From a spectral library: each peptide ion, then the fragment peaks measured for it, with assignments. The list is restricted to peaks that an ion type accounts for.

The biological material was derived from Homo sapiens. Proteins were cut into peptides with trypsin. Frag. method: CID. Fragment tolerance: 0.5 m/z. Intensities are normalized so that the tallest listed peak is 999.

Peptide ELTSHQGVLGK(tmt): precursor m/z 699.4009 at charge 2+
376.40 61 y1
433.42 275 y2
484.46 90 y7++
546.42 389 y3
547.39 58 y3 M+1
550.24 65 b5-H2O
568.31 71 b5
578.44 95 y9++
645.47 58 y4
678.36 163 b6-H2O
690.62 999 precursor-H2O++
702.51 64 y5
735.42 32 b7-H2O
753.36 63 b7
813.59 106 y6-NH3
814.57 38 y6-NH3 M+1
830.52 241 y6
831.53 82 y6 M+1
834.45 111 b8-H2O
852.46 185 b8
853.47 46 b8 M+1
947.57 65 b9-H2O
965.58 158 b9
966.52 47 b9 M+1
967.66 48 y7
1022.52 41 b10
How sure: 99%

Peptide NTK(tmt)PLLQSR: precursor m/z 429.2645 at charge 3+
198.19 59 b2-H2O
199.17 98 b2-NH3
216.15 299 b2
287.33 493 b3++
357.44 935 y6++
390.27 55 y3
392.41 75 b5++
423.42 376 precursor-H2O+++
448.84 69 b6++
503.30 85 y4
535.98 238 y7++
573.36 271 b3
574.32 87 b3 M+1
713.47 999 y6
714.41 422 y6 M+1
How sure: 95%

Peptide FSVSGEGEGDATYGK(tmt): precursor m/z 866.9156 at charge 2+
376.38 113 y1
433.36 521 y2
596.41 586 y3
597.38 103 y3 M+1
628.25 147 y10++
691.55 154 y12-H2O++
697.43 625 y4
698.49 123 y4 M+1
700.34 410 y12++
750.02 296 y13++
768.46 512 y5
769.44 158 y5 M+1
775.31 192 b8-H2O
793.43 232 b8
857.85 225 precursor-H2O++
883.58 146 y6
940.53 999 y7
941.53 305 y7 M+1
965.31 316 b10
1018.54 173 b11-H2O
1036.40 145 b11
1069.57 212 y8
1119.57 145 b12-H2O
1126.62 874 y9
1127.63 305 y9 M+1
1137.55 128 b12
1255.63 154 y10
1282.55 228 b13-H2O
1300.58 201 b13
1312.70 286 y11
How sure: 99%